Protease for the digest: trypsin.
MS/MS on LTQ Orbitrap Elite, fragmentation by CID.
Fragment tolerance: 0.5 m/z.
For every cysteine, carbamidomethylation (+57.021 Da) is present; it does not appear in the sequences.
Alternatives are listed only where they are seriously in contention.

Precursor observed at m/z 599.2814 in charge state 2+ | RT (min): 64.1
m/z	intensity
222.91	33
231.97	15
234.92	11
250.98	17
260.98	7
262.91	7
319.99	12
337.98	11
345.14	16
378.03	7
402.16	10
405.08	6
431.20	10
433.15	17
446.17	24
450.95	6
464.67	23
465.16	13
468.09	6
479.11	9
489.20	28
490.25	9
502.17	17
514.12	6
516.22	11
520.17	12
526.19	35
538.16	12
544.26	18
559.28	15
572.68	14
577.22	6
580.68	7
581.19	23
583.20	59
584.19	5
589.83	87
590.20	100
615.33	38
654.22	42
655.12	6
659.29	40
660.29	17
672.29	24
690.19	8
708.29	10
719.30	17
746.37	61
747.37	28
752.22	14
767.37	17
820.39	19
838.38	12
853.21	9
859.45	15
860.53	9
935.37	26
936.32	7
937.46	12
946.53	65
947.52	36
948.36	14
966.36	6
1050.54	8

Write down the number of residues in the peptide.
Its length is 10 residues.

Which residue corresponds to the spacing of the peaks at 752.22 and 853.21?
Gap: 100.99 | Match: threonine (T) | Residue mass: 101.05

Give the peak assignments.
ion	m/z
parent-H2O++	590.20
y8	935.37
y4	446.17
y7	820.39
y6	719.30
y3	345.14
y5	559.28
y2	231.97
b6	752.22
a2	234.92
b4	479.11
b7	853.21
b2	262.91
b3	378.03
y8 isotope	936.32
b8	966.36
a4	450.95
y8++	468.09

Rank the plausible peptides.
  DFDTCLTIGR: 0.99

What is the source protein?
aldehyde dehydrogenase (NAD(+)) (A4U53_14060, A0A179BX35, Rhizobium leguminosarum), residues 431 to 440; number of other genes with the same peptide: 20.

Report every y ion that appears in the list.
y2, y3, y4, y5, y6, y7 and y8.

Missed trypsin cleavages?
No missed cleavages.